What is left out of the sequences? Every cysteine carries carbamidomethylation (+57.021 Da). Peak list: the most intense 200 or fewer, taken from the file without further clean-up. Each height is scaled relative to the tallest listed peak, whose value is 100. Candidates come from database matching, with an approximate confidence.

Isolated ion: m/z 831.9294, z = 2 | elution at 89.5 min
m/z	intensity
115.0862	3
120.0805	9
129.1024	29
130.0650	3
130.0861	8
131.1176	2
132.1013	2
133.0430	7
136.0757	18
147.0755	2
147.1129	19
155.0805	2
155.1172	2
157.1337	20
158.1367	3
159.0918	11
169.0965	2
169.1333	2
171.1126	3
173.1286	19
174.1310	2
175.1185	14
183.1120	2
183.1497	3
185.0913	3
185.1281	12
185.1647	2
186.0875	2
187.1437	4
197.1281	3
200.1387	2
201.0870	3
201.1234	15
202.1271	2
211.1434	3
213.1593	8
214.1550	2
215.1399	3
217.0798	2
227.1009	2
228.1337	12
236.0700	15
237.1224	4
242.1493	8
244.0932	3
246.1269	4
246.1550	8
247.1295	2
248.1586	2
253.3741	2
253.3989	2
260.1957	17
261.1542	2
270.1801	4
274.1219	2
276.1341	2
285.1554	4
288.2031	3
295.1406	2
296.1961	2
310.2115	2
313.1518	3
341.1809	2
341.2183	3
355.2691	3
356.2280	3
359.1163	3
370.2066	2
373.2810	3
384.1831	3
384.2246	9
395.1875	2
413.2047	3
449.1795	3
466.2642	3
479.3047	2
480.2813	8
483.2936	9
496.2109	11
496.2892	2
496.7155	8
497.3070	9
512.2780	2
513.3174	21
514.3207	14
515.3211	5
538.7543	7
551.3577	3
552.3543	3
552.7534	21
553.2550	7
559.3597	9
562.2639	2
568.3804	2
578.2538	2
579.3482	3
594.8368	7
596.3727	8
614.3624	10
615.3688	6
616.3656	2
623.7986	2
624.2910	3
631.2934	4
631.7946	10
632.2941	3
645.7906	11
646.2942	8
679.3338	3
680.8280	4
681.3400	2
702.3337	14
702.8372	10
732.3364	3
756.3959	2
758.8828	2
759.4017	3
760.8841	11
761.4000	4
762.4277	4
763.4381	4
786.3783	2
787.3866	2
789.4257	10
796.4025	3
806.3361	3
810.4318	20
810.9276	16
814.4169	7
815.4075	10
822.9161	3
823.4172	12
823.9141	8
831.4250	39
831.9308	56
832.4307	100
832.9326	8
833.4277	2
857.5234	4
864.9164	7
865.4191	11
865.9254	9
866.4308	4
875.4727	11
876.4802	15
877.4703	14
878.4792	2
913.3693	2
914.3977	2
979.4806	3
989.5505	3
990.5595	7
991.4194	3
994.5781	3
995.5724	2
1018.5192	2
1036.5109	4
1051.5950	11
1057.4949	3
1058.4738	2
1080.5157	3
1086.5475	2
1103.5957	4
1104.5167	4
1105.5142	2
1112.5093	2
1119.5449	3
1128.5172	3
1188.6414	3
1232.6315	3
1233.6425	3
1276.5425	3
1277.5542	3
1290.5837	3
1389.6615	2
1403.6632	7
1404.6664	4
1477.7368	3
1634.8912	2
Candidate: [Carbamyl]-VTCAHGHGQIWLIK
Match confidence: 55%
Neutral mass: 1661.844 Da
Annotated peaks:
115.0862: a1
129.1024: y1-H2O
130.0861: y1-NH3
133.0430: immonium C(cam)
147.1129: y1
159.0918: immonium W
260.1957: y2
355.2691: y3-H2O
373.2810: y3
496.2109: b9++
496.7155: b9++ isotope
552.7534: b10++
553.2550: b10++ isotope
559.3597: y4
594.8368: y10++
645.7906: b11++
646.2942: b11++ isotope
702.3337: b12++
702.8372: b12++ isotope
758.8828: b13++
760.8841: y13++
806.3361: b7
822.9161: precursor-H2O++
823.4172: precursor-NH3++
823.9141: precursor-NH3++ isotope
831.9308: precursor++
832.4307: precursor++ isotope
832.9326: precursor++ 2nd isotope
833.4277: precursor++ 3rd isotope
857.5234: y7
991.4194: b9
994.5781: y8
1051.5950: y9
1104.5167: b10
1105.5142: b10 isotope
1188.6414: y10
1290.5837: b11
1403.6632: b12
1404.6664: b12 isotope

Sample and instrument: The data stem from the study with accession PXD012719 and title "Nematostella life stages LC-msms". Source organism: Nematostella vectensis. Protein digestion was performed with trypsin. Measured on Q Exactive (HCD).